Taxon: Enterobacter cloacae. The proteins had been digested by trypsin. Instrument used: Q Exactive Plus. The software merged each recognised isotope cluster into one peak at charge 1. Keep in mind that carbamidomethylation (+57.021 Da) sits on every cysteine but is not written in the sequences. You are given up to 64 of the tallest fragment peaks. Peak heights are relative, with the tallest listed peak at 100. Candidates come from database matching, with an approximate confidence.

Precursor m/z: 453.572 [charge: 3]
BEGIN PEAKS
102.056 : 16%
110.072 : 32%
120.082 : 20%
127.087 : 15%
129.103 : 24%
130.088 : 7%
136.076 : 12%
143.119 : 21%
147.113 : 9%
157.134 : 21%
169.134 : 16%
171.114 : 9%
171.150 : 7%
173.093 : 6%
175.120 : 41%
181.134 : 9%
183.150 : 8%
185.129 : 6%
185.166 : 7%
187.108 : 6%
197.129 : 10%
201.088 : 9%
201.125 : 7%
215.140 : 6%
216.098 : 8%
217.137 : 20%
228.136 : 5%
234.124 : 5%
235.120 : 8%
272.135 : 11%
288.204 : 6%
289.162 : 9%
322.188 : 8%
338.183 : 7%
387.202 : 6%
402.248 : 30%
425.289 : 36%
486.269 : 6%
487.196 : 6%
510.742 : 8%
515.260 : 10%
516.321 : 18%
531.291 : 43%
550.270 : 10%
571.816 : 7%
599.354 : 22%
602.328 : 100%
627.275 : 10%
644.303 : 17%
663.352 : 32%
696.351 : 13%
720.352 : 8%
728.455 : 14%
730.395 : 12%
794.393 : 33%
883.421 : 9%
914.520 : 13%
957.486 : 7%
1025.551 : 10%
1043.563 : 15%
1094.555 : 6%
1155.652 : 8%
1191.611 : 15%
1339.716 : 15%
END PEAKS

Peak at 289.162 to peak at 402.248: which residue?
The spacing of 113.086 matches leucine or isoleucine (L/I), whose residue mass is 113.084.

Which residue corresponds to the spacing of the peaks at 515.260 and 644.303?
That is a gap of 129.043, so it matches glutamate (E) (residue mass 129.043).

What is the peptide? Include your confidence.
1) NTK(carb)QEIAEINR [very likely, 85%]

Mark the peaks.
102.06 (immonium E) | 175.12 (y1) | 216.10 (b2) | 272.14 (y2-NH3) | 289.16 (y2) | 387.20 (b3) | 402.25 (y3) | 515.26 (b4) | 531.29 (y4) | 602.33 (y5) | 627.28 (b5-NH3) | 644.30 (b5)

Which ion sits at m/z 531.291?
The ion at m/z 531.291 is y4, corresponding to the last 4 residues (EINR), charge 1+.

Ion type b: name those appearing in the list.
b2, b3, b4 and b5.